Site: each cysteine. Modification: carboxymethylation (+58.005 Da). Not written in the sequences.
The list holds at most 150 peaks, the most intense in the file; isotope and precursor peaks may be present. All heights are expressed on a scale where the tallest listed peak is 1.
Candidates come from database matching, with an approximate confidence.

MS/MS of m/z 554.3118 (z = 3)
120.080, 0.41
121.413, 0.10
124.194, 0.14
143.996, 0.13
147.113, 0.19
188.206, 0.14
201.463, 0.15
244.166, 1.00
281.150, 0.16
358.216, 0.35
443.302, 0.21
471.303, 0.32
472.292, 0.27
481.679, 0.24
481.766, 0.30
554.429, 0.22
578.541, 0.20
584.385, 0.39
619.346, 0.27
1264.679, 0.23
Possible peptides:
1) IPFIILSEEFIDPK (90%)
Modifications: none
Elemental formula: C81H125N15O22
Calculated monoisotopic mass: 1659.9124 Da
Mass error: +0.7 ppm
Share of listed intensity explained: 58%
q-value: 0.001
From protein: Vang-like protein 1 (VANGL1, Q8TAA9)
Location: 497-510
Taxon: Homo sapiens
Order taken from the database: I1-F3, L6-E9, F10-D12
What each peak is:
* 244.17 = y2
* 120.08 = imm F
* 584.39 = b5
* 358.22 = b3
* 471.30 = b4
* 619.35 = y5
* 443.30 = a4
* 147.11 = y1

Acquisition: The biological source of the sample is Homo sapiens. Recorded for this sample: material: immortalized podocytes, streptavidin pulldown; treatment: BioID bait Rac1; genotype: nucleotide-free mutant. The protease used was trypsin. Source instrument: Orbitrap Fusion.